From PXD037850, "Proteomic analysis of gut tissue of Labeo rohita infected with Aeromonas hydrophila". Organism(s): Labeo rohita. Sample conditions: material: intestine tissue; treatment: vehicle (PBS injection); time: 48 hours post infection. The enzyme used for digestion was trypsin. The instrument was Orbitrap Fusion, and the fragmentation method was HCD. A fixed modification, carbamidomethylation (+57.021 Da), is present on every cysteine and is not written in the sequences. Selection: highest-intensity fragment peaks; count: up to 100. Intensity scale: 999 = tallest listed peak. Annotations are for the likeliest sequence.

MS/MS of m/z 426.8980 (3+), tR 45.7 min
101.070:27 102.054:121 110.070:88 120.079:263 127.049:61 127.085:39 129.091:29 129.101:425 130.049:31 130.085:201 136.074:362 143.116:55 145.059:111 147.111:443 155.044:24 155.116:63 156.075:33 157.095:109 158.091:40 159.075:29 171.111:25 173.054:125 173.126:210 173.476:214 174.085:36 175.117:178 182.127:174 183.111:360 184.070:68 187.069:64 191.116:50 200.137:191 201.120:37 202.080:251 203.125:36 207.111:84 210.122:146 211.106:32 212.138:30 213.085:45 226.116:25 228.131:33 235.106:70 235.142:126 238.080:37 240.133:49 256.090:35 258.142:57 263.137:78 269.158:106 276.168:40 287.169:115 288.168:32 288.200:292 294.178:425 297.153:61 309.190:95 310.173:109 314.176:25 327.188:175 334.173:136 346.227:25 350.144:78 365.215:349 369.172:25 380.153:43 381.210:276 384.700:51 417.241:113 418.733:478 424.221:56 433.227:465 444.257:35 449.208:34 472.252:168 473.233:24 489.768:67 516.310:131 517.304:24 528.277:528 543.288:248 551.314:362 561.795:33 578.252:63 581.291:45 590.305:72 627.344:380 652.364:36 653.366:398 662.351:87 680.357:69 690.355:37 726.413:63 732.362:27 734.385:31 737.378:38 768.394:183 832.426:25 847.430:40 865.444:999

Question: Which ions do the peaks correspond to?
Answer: 175.117 -> y1 +R, 288.200 -> y2 +I, 417.241 -> y3 +E, 516.310 -> y4 +V, 653.366 -> y5 +H, 327.188 -> y5(2+), 768.394 -> y6 +D, 384.700 -> y6(2+), 865.444 -> y7 +P, 433.227 -> y7(2+), 489.768 -> y8(2+) +L, 561.795 -> y10(2+) +GS, 590.305 -> y11(2+) +G, 157.095 -> b2 +VG, 158.091 -> y1-NH3, 847.430 -> y7-H2O, 424.221 -> y7-H2O(2+), 129.101 -> a2, 184.070 -> internal GGS-H2O, 202.080 -> internal GGS, 240.133 -> internal GSL-H2O, 258.142 -> internal GSL, 350.144 -> internal PDH, 449.208 -> internal PDHV, 578.252 -> internal PDHVE, 102.054 -> immonium E, 110.070 -> immonium H

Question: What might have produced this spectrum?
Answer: VGGSLPDHVEIR
P(correct): 99%
Not ruled out: none in contention
Likely interfering peptide: QVVYAFK (2+, m/z 427.74): 147.111 -> y1, 228.131 -> b2, 294.178 -> y2, 365.215 -> y3, 528.277 -> y4, 627.344 -> y5, 726.413 -> y6